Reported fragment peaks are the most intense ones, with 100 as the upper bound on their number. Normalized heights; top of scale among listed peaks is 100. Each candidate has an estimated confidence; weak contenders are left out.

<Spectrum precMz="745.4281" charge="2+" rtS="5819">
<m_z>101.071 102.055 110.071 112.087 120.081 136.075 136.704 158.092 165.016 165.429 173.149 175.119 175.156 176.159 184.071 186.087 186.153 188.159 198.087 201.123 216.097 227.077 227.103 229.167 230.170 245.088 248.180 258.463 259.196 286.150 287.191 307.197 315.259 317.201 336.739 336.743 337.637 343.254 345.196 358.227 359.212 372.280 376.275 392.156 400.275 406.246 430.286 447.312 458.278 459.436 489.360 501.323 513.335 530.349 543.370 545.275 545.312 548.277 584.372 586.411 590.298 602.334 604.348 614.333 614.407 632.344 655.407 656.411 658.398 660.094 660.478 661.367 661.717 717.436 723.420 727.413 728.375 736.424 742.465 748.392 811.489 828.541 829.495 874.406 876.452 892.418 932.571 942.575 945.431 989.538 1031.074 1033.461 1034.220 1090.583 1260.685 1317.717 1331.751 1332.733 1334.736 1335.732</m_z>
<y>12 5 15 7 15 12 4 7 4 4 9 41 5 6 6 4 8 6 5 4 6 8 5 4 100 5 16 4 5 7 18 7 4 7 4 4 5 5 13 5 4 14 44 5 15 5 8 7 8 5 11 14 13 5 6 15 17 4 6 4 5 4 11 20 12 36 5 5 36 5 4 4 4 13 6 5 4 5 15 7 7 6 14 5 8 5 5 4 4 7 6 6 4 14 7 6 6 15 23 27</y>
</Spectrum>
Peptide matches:
1. (+229.16)-GITLQSITGSQR, near certain, 99%
Molecular formula: C60[13C]4H113N18[15N]O21; Monoisotopic mass: 1488.8463 Da; Intensity explained: 35%; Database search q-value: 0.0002; From protein: E3 ubiquitin-protein ligase DZIP3 (Dzip3, Q7TPV2); Protein's organism: Mus musculus
Peaks accounted for: 101.071 [imm. Q], 112.087 [imm. R-NH3], 158.092 [y1-NH3], 175.119 [y1], 230.170 [cleaved tag], 259.196 [a1], 286.150 [y2-NH3], 287.191 [b1], 372.280 [a2], 400.275 [b2], 501.323 [b3], 548.277 [y5], 586.411 [a4], 602.334 [y11^2], 614.407 [b4], 661.367 [y6], 736.424 [precursor-H2O^2], 742.465 [b5], 748.392 [y7], 811.489 [b6-H2O], 829.495 [b6], 876.452 [y8], 942.575 [b7], 989.538 [y9], 1090.583 [y10]

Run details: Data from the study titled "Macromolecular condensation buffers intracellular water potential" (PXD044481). The specimen is from Mus musculus. Proteins were cut into peptides with trypsin. The fragmentation method was HCD, and the measurements were made on Q Exactive.